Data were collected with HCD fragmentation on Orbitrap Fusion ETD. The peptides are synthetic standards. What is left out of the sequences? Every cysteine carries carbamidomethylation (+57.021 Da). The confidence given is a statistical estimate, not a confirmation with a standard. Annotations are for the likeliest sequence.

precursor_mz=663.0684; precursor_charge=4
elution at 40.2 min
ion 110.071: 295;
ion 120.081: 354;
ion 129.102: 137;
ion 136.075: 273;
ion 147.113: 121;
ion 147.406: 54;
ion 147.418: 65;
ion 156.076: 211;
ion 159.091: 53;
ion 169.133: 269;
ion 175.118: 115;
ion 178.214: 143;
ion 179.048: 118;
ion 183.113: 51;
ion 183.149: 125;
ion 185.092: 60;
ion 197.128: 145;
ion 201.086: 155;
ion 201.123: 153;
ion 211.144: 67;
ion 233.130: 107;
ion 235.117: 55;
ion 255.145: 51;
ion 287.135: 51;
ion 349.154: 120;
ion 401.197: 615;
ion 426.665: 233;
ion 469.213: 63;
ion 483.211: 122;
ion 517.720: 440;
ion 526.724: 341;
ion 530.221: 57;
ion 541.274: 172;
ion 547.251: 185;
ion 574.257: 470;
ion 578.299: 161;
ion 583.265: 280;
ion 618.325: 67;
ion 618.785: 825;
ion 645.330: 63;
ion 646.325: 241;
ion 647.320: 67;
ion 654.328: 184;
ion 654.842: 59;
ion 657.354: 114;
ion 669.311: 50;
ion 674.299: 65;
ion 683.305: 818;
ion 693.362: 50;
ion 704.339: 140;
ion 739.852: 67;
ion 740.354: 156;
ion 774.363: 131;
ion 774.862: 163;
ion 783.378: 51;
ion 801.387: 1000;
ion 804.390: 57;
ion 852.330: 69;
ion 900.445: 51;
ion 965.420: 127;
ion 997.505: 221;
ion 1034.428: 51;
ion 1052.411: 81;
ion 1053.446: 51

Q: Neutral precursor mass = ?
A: (m/z − 1.00728) × 4 = 2648.244 Da.

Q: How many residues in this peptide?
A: Peptide length = 24 residues.

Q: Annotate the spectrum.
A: imm. H 110.071; imm. Y 136.075; y1 156.076; internal-PV-CO 169.133; internal-IS-H2O 183.113; internal-PS 185.092; internal-PV 197.128; internal-AE 201.086; internal-IS 201.123; b2 235.117; y2 255.145; internal-TNA 287.135; y7++ 401.197; b7++ 426.665; b8++ 483.211; b9-H2O++ 517.720; b9++ 526.724; y5 541.274; internal-PYTNA 547.251; b10++ 583.265; b11++ 618.785; internal-PYTNAV 646.325; internal-PYTNAV 13C 647.320; b12-H2O++ 674.299; b12++ 683.305; y6 704.339; b13++ 739.852; b14-H2O++ 774.363; b14-H2O++ 13C 774.862; b14++ 783.378; y7 801.387; b7 852.330; y8 900.445; b8 965.420; y9 997.505; b9-H2O 1034.428

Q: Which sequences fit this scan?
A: HPSHDYDISLAELSSPVPYTNAVH
Assignment confidence: very strong, 99%

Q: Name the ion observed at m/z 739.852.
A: What appears at m/z 739.852 is b13++, namely the first 13 residues (HPSHDYDISLAEL), charge 2+.

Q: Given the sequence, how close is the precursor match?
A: Calc. m/z 663.0700, error -2.3 ppm.

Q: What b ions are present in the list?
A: b2, b7, b8, b9, b10, b11, b12, b13 and b14.